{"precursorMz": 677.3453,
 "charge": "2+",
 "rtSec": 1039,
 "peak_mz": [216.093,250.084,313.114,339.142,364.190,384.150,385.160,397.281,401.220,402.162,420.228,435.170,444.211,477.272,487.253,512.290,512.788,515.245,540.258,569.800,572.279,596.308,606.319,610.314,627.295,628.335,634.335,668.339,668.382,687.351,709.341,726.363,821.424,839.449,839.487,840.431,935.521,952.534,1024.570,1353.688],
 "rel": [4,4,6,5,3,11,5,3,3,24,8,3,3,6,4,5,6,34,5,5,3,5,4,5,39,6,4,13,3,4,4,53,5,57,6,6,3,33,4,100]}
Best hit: SGADAIIVSNHGGR
Chance of being right: 0.99
Not ruled out: none found
Elemental formula: C55H92N20O20
From protein: LldD, L-lactate dehydrogenase (lldD, Q579D8)
Residues: 266-279
Precursor neutral mass: 1352.676 Da
Residues the ladder does not order: S1-A3, N10-R14
Peak annotations:
- 313.114: b4-H2O
- 339.142: int(SNH)
- 384.150: b5-H2O
- 397.281: int(AIIV)
- 402.162: b5
- 420.228: y8^2
- 487.253: a6
- 512.290: y10^2
- 512.788: y10^2 13C
- 515.245: b6
- 540.258: y5
- 569.800: y11^2
- 596.308: y12-H2O^2
- 610.314: b7-H2O
- 627.295: y6
- 628.335: b7
- 668.339: p-H2O^2
- 709.341: y7-NH3
- 726.363: y7
- 839.449: y8
- 952.534: y9
- 1353.688: p

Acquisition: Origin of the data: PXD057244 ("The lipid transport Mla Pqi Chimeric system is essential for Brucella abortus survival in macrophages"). The sample analysed here came from Brucella abortus. Recorded for this sample: material: cell lysate; extract: Strep-tag affinity pull-down of MpcA (MagStrep XT beads). The digesting enzyme was trypsin. The mass spectrometer used for acquisition was timsTOF Pro.